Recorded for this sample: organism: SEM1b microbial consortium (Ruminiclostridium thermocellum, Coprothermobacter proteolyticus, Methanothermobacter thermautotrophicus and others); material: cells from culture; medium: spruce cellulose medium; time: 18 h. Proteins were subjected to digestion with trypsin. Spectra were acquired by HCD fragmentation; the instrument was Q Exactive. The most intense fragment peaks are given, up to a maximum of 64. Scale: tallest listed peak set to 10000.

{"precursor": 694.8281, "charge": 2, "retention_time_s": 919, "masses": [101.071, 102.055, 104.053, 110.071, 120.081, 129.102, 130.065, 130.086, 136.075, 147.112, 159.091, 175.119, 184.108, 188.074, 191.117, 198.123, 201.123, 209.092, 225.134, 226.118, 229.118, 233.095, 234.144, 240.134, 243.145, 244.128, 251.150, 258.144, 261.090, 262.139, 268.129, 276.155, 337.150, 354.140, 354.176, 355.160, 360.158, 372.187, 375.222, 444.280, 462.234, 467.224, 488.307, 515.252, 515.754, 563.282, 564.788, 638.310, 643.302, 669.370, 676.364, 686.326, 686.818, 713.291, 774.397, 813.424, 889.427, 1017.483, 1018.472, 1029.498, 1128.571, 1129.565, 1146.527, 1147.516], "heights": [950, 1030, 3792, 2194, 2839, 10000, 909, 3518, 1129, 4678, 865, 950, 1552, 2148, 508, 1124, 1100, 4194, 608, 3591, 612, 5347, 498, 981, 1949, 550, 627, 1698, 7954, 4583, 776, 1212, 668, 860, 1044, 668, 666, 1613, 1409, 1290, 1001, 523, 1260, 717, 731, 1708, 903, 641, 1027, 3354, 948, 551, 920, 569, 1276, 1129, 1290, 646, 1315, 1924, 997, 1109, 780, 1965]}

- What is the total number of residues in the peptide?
  The peptide has 11 residues.

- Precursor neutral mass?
  1387.642 Da [(m/z − 1.00728) × 2].

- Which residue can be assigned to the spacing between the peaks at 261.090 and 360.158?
  Subtraction gives 99.068, which matches the residue mass of valine (V) (99.068).

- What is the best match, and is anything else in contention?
  MEVSEHLTWEK 0.99

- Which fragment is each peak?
  147.112 -> y1; 276.155 -> y2; 462.234 -> y3; 563.282 -> y4; 676.364 -> y5; 813.424 -> y6; 1029.498 -> y8; 515.252 -> y8^2; 1128.571 -> y9; 564.788 -> y9^2; 261.090 -> b2; 360.158 -> b3; 713.291 -> b6; 129.102 -> y1-H2O; 130.086 -> y1-NH3; 258.144 -> y2-H2O; 233.095 -> a2; 354.140 -> internal SEH; 467.224 -> internal SEHL; 102.055 -> Imm-E; 104.053 -> Imm-M; 110.071 -> Imm-H; 159.091 -> Imm-W; 515.754 -> y8^2 13C

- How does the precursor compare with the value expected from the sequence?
  Expected m/z 694.8294; deviation -1.8 ppm.

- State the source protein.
  Phenylalanine and histidine ammonia-lyase (COPRO5265_0906, B5Y8Z0, Coprothermobacter proteolyticus), residues 1 to 11.

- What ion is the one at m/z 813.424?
  Assignment for m/z 813.424: y6, i.e. the last 6 residues (HLTWEK), charge 1+.